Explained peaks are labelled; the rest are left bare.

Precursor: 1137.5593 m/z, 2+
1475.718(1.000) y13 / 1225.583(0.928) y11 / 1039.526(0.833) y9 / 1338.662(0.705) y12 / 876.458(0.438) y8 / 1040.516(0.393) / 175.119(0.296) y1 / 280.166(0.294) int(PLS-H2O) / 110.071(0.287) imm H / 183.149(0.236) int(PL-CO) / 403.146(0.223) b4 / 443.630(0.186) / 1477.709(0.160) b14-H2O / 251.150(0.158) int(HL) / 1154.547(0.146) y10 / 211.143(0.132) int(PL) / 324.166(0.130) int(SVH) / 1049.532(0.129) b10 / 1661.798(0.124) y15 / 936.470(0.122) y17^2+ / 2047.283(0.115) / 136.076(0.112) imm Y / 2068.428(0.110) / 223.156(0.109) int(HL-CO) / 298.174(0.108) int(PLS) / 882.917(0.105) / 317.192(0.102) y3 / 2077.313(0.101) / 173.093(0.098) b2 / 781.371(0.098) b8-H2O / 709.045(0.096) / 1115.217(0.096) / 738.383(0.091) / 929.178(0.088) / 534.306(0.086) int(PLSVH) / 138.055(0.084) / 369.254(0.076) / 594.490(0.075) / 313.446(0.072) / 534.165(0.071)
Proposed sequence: TADDPLSVHLADYPVYAEAAR - 99%
Modified residues: none; Elemental formula: C101H152N26O34; Bond coverage: 11 of 20; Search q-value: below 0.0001; Residues whose order the peaks leave open: T1-A2, P5-L6, S7-V8, P14-E18

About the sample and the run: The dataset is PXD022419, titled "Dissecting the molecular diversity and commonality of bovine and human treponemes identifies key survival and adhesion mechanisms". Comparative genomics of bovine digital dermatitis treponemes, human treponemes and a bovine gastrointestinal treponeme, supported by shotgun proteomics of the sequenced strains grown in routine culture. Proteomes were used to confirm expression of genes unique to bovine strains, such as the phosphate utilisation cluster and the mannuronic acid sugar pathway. The sample: material: cell pellet. The peptides come from proteins digested with trypsin. Instrument: Q Exactive.